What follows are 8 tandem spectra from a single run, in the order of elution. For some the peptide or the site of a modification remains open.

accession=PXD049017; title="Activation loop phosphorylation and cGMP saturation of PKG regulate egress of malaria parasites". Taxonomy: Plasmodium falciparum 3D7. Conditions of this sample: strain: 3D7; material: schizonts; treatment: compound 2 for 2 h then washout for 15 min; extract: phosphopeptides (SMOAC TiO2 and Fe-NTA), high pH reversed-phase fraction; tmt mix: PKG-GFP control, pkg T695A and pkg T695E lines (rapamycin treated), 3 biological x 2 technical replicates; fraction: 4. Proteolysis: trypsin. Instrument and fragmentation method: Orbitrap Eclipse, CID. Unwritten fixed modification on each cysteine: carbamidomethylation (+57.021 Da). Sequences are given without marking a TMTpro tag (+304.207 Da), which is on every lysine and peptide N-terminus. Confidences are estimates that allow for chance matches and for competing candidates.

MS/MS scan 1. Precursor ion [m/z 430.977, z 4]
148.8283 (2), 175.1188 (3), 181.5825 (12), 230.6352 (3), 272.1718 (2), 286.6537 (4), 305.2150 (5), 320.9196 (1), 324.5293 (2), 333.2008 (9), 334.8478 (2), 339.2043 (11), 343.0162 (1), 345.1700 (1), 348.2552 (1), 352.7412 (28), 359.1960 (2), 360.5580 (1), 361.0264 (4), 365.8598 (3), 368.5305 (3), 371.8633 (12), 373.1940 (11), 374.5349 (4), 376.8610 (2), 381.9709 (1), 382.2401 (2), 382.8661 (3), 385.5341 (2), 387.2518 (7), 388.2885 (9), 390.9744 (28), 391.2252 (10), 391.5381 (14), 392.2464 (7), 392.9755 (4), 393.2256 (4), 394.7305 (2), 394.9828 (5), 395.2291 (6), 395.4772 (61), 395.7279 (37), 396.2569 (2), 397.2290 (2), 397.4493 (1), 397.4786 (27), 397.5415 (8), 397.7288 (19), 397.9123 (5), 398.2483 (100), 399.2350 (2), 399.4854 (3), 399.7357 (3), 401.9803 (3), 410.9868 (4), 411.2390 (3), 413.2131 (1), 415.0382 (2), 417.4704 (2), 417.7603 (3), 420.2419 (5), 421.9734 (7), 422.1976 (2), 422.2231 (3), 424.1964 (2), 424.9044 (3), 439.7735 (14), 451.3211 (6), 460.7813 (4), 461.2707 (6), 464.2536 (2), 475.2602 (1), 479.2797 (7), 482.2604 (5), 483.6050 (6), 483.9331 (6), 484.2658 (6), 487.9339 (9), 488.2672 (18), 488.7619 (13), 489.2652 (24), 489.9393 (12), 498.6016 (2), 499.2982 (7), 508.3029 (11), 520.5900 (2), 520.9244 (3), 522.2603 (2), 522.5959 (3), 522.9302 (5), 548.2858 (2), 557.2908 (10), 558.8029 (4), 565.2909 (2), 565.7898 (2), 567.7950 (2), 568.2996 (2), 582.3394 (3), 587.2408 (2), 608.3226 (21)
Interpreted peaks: 305.2150 is tag ion, 334.8478 is b6^3, 368.5305 is b7^3, 371.8633 is y6^3, 373.1940 is b4^2, 392.2464 is b1, 424.1964 is b8^3, 439.7735 is y5-98^2, 451.3211 is y1, 461.2707 is b2-18, 479.2797 is b2, 488.7619 is y5^2, 508.3029 is y6-98^2, 548.2858 is y6-18^2, 557.2908 is y6^2, 608.3226 is b3
Candidates:
1) SSEHTRTS(ph)K (prob. 0.65)
2) SSEHTRT(ph)SK (prob. 0.25)
3) SSEHT(ph)RTSK (prob. 0.10)
Localization is not certain.
Taxon: Plasmodium falciparum

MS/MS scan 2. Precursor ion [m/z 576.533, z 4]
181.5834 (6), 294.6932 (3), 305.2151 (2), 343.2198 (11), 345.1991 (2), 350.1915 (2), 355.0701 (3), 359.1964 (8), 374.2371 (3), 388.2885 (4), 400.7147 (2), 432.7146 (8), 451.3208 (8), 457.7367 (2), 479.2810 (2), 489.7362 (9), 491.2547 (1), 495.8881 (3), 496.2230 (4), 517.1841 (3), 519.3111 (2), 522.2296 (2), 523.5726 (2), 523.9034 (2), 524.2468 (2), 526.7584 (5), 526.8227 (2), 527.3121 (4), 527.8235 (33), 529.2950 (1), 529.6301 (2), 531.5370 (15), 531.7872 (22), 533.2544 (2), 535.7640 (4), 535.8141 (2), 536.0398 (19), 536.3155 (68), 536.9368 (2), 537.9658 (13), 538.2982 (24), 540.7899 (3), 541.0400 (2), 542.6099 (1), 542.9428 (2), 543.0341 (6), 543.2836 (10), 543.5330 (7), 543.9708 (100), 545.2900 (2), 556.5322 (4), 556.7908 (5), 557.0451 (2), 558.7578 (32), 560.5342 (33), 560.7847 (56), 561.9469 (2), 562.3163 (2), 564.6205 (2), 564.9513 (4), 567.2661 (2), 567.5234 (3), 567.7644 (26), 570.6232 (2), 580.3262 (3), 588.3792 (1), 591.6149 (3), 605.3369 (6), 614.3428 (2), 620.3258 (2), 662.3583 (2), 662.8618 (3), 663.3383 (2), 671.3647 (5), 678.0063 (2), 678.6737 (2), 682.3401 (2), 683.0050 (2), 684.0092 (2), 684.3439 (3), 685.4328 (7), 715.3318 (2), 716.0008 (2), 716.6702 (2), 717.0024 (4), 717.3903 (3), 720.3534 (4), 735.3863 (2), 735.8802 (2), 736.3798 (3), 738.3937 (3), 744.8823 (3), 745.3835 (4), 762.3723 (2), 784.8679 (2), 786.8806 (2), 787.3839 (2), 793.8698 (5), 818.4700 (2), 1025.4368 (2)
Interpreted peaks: 305.2151 is tag ion, 350.1915 is b4-18^2, 359.1964 is b4^2, 432.7146 is b5^2, 451.3208 is y1, 479.2810 is b2, 489.7362 is b6^2, 495.8881 is b10^3, 496.2230 is b10^3 iso1, 524.2468 is b7-18^2, 527.3121 is y6-18^2, 533.2544 is b7^2, 536.3155 is y6^2, 560.5342 is parent-64^4, 560.7847 is parent-64^4 iso1, 562.3163 is b3-18, 567.7644 is b8-98^2, 580.3262 is b3, 614.3428 is y8-98^2, 671.3647 is y9-98^2, 717.3903 is b4, 720.3534 is y9^2, 744.8823 is y10-98^2, 745.3835 is y10-98^2 iso1, 784.8679 is y10-18^2, 793.8698 is y10^2, 818.4700 is y4
Candidates:
1) SSTHM(ox)NSS(ph)PRTHEK (prob. 0.95)
Taxon: Plasmodium falciparum | Residues the ladder does not order: S1-S2, P9-R10, T11-E13

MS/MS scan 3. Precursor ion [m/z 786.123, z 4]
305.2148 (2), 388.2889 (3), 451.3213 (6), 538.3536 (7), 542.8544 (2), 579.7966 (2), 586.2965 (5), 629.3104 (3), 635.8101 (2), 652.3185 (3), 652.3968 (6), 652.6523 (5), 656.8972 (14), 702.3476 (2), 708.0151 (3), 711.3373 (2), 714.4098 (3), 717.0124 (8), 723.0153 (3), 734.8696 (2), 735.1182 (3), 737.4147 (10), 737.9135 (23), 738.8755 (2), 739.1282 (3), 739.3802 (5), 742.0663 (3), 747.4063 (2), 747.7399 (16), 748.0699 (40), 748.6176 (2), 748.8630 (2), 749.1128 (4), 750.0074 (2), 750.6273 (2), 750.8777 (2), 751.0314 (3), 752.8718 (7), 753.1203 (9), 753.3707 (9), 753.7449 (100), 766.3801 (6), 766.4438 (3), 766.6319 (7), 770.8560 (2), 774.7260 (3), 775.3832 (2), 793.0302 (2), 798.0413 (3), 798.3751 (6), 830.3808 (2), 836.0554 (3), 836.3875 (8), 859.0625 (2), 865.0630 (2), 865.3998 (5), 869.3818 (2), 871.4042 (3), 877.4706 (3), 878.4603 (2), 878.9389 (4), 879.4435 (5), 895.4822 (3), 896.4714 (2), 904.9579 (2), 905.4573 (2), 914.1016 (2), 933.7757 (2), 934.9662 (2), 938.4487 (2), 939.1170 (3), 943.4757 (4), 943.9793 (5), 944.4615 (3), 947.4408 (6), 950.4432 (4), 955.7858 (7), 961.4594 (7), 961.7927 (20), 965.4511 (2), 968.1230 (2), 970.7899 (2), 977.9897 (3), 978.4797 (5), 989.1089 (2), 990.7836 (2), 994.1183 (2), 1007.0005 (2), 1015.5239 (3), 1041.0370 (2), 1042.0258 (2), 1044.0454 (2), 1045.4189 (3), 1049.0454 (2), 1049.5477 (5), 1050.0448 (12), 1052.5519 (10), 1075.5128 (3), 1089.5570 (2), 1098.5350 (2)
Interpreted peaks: 305.2148 is tag ion, 451.3213 is y1, 538.3536 is y2, 579.7966 is y8-98^2, 586.2965 is b9^3, 629.3104 is b10^3, 652.3968 is y3, 766.4438 is y4, 877.4706 is y5-18, 878.4603 is y5-17, 878.9389 is b9^2, 879.4435 is b9^2 iso1, 895.4822 is y5, 1015.5239 is y6-17, 1089.5570 is y7
Candidates:
1) NREGCCNKEES(ph)GHENNSK (prob. 0.90)
Taxon: Plasmodium falciparum | Residues the ladder does not order: N1-E9, G12-H13

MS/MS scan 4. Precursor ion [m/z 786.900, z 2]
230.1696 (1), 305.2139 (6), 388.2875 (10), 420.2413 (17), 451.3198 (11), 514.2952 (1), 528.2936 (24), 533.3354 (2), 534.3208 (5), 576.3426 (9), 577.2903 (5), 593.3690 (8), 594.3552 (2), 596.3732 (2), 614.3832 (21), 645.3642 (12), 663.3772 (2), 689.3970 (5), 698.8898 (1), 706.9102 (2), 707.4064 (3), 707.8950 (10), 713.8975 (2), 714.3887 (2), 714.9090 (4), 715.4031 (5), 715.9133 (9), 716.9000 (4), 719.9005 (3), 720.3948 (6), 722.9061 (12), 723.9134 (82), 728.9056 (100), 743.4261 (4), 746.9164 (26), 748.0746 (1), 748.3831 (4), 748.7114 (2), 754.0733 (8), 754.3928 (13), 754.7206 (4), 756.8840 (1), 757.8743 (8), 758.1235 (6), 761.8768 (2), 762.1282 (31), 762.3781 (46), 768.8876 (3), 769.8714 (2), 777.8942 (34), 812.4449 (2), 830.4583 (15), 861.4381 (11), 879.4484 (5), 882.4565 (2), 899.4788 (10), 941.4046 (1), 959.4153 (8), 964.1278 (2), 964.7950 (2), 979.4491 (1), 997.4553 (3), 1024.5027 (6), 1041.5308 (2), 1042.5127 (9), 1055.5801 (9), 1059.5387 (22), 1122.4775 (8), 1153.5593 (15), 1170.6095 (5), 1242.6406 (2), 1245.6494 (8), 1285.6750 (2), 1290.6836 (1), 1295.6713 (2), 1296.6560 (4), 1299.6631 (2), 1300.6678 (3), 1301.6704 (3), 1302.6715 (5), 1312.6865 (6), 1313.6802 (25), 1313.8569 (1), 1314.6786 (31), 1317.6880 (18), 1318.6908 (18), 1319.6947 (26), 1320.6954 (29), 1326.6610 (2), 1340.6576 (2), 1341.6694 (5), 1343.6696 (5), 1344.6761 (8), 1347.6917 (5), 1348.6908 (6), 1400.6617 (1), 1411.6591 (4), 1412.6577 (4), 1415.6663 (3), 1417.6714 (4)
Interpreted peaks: 305.2139 is tag ion, 420.2413 is b1, 451.3198 is y1, 528.2936 is y6-98^2, 576.3426 is b2, 596.3732 is y2-18, 614.3832 is y2, 645.3642 is b3-98, 743.4261 is y3, 777.8942 is parent-18^2, 812.4449 is y4-18, 830.4583 is y4, 861.4381 is b5-98, 899.4788 is y5-98, 941.4046 is b5-18, 959.4153 is b5, 979.4491 is y5-18, 997.4553 is y5, 1024.5027 is b6-98, 1055.5801 is y6-98, 1122.4775 is b6, 1153.5593 is y6
Candidates:
1) DRS(ph)SEYK (prob. 0.90)
2) DRSS(ph)EYK (prob. 0.10)
Localization is not certain.
Taxon: Plasmodium falciparum | Residues the ladder does not order: none

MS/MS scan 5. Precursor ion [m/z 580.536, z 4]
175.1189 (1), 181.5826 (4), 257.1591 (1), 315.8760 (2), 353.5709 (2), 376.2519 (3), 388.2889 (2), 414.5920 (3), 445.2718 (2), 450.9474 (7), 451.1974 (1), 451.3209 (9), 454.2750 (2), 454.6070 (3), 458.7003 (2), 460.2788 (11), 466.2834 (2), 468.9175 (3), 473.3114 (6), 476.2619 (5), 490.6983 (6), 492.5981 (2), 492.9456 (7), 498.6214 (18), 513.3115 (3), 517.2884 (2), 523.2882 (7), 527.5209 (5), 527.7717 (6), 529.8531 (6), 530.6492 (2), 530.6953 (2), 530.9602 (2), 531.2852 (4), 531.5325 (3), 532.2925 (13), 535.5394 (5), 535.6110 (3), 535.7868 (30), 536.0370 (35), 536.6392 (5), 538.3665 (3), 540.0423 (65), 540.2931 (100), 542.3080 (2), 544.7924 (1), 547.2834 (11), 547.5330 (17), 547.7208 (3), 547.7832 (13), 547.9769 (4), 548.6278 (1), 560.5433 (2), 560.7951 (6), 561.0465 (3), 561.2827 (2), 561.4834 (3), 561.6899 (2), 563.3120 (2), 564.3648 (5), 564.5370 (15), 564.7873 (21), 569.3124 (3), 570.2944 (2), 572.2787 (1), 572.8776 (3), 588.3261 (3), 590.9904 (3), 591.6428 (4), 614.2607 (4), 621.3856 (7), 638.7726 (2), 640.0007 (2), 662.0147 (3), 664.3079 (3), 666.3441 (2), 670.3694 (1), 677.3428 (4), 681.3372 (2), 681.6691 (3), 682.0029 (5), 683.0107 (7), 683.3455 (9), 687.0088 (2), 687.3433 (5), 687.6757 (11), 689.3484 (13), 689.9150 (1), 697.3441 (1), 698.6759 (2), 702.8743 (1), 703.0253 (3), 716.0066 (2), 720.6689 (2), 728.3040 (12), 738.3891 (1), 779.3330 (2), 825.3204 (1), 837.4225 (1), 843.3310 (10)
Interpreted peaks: 175.1189 is y1, 257.1591 is b2^2, 315.8760 is b3^3, 353.5709 is b4^3, 376.2519 is b1, 451.1974 is y3, 458.7003 is y7-64^2, 473.3114 is b3^2, 490.6983 is y7^2, 513.3115 is b2, 529.8531 is b4^2, 531.2852 is b8^3, 547.7208 is y8^2, 564.3648 is b5-98^2, 564.5370 is parent-64^4, 564.7873 is parent-64^4 iso1, 614.2607 is y4, 621.3856 is b6-98^2, 638.7726 is y10-98^2, 664.3079 is y5-64, 670.3694 is b6^2, 689.9150 is b7-98^2, 728.3040 is y5, 779.3330 is y6-64, 825.3204 is y6-18, 843.3310 is y6
Candidates:
1) AHKLS(ph)NHDNYM(ox)ER (prob. 0.90)
Taxon: Plasmodium falciparum | Residues the ladder does not order: M11-E12

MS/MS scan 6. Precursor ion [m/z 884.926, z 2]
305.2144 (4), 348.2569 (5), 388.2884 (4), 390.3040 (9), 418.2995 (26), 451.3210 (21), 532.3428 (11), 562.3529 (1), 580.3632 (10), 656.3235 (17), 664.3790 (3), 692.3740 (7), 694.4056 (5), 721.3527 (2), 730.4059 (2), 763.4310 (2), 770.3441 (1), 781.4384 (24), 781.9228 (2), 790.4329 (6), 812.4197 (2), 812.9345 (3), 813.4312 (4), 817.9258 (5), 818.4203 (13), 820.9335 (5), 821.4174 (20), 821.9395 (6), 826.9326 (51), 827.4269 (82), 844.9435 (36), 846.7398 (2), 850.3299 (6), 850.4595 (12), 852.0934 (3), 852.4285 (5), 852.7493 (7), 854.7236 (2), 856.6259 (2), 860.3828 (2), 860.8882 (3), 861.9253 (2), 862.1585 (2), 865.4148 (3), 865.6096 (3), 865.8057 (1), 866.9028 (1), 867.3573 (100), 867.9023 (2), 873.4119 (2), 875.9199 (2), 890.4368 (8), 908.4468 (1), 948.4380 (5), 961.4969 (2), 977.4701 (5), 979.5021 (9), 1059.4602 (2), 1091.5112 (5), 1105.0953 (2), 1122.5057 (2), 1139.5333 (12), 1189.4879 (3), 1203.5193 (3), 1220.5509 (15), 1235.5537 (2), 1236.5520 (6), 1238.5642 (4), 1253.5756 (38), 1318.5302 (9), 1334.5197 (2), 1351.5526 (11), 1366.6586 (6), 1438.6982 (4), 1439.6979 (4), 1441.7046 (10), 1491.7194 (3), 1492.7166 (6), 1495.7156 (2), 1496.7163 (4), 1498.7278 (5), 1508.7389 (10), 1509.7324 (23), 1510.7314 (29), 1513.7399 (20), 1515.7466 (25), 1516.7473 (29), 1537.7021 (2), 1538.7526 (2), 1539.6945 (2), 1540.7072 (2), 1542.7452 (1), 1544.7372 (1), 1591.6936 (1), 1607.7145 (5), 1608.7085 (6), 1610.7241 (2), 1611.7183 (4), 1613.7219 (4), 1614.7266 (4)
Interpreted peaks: 305.2144 is tag ion, 390.3040 is a1, 418.2995 is b1, 451.3210 is y1, 532.3428 is b2, 562.3529 is y2-18, 580.3632 is y2, 664.3790 is a3, 692.3740 is b3, 694.4056 is y3, 763.4310 is y4-18, 781.4384 is y4, 821.4174 is b4, 850.4595 is y5-98, 875.9199 is parent-18^2, 890.4368 is b5-98, 948.4380 is y5, 977.4701 is b6-98, 979.5021 is y6-98, 1059.4602 is y6-18, 1091.5112 is b7-98, 1139.5333 is y7-98, 1189.4879 is b7, 1220.5509 is b8-98, 1253.5756 is y8-98, 1318.5302 is b8, 1334.5197 is y8-17, 1351.5526 is y8
Candidates:
1) INCES(ph)SNEK (prob. 0.65)
2) INCESS(ph)NEK (prob. 0.30)
Localization is not certain.
Taxon: Plasmodium falciparum

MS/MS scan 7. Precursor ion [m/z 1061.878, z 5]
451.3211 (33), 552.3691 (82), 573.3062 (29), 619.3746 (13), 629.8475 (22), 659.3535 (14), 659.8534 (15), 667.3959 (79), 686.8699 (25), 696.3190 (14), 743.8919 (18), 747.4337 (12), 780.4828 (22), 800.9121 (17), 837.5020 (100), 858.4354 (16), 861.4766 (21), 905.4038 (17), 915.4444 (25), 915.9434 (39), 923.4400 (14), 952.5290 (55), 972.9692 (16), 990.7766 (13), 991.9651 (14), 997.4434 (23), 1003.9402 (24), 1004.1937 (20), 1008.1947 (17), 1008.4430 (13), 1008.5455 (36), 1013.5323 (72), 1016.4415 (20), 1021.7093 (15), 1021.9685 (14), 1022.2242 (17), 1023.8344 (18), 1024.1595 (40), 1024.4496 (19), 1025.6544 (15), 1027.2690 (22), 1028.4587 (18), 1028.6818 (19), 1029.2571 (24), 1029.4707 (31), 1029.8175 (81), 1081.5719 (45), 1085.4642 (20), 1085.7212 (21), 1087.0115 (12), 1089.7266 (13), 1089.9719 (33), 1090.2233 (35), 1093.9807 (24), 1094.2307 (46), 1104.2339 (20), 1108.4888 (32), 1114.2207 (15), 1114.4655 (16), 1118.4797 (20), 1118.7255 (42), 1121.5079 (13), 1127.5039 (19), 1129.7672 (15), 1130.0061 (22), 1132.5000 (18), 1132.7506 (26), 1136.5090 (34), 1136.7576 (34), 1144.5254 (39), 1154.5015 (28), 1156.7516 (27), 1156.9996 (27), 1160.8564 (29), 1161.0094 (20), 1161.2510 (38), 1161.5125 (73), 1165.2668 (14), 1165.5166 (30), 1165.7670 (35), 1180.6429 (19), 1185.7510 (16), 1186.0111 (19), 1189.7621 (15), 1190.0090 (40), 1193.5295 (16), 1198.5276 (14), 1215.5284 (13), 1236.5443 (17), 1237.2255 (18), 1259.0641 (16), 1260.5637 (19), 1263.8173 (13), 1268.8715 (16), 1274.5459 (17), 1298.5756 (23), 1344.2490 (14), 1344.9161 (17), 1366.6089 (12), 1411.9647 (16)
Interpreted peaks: 451.3211 is y1, 552.3691 is y2, 573.3062 is b7^2, 619.3746 is b3, 629.8475 is b8^2, 659.3535 is y9^2, 659.8534 is y9^2 iso1, 667.3959 is y3, 686.8699 is b9^2, 743.8919 is b10^2, 747.4337 is b4, 780.4828 is y4, 800.9121 is b11^2, 837.5020 is y5, 861.4766 is b5, 905.4038 is y13-18^2, 915.4444 is b13^2, 915.9434 is b13^2 iso1, 952.5290 is y6, 1008.5455 is b6, 1081.5719 is y7, 1180.6429 is y8
Candidates:
1) NTVQNFHINNNNDNNNDNNNTQQLQHNNNS(ph)DHVEDGLDTK (prob. 0.70)
2) NTVQNFHINNNNDNNNDNNNT(ph)QQLQHNNNSDHVEDGLDTK (prob. 0.30)
Localization is not certain.
Taxon: Plasmodium falciparum

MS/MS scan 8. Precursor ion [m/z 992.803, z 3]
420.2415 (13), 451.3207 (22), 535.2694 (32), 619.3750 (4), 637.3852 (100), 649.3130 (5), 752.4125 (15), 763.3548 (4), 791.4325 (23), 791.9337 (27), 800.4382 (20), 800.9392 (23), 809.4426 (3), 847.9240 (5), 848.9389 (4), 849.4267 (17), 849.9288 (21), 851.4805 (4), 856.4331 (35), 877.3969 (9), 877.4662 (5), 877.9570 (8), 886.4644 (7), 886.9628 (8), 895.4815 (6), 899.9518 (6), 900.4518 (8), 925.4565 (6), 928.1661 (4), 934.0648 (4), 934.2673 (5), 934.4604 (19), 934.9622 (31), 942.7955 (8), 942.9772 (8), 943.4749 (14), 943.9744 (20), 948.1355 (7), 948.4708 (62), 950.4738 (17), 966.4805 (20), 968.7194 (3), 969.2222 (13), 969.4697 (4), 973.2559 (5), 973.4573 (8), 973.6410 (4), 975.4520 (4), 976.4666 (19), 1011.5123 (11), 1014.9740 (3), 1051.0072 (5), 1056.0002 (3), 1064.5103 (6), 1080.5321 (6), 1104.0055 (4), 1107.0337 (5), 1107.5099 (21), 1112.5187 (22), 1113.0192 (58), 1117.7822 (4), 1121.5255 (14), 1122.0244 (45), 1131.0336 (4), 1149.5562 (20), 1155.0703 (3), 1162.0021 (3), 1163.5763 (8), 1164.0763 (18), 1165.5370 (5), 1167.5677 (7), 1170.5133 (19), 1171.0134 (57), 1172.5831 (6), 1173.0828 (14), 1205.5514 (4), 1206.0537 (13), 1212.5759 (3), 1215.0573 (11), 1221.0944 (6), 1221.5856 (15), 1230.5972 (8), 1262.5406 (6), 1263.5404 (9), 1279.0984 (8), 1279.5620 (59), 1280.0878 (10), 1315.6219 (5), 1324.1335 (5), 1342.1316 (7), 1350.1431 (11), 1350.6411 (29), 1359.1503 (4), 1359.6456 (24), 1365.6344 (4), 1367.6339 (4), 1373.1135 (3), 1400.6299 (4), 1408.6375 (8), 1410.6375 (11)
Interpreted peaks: 420.2415 is b1, 451.3207 is y1, 535.2694 is b2, 619.3750 is y3-18, 637.3852 is y3, 649.3130 is b3, 752.4125 is y4, 763.3548 is b4, 800.4382 is y9-98^2, 800.9392 is y9-98^2 iso1, 847.9240 is b10-17^2, 849.4267 is y9^2, 849.9288 is y9^2 iso1, 851.4805 is y5, 856.4331 is b10^2, 877.3969 is b5, 886.4644 is y11-98^2, 886.9628 is y11-98^2 iso1, 899.9518 is b11^2, 900.4518 is b11^2 iso1, 934.4604 is b12-98^2, 934.9622 is b12-98^2 iso1, 948.4708 is a6, 976.4666 is b6, 1011.5123 is y6, 1080.5321 is y7-98, 1107.5099 is b7, 1121.5255 is b15-98^2, 1162.0021 is b15-17^2, 1167.5677 is y8-98, 1170.5133 is b15^2, 1172.5831 is y16-98^2, 1173.0828 is y16-98^2 iso1, 1212.5759 is y16-18^2, 1262.5406 is b9-17, 1263.5404 is b17^2, 1279.5620 is b9
Candidates:
1) DDNNNVMGDKSS(ph)CVDGEK (prob. 0.95)
Taxon: Plasmodium falciparum | Residues the ladder does not order: G8-D9, G16-E17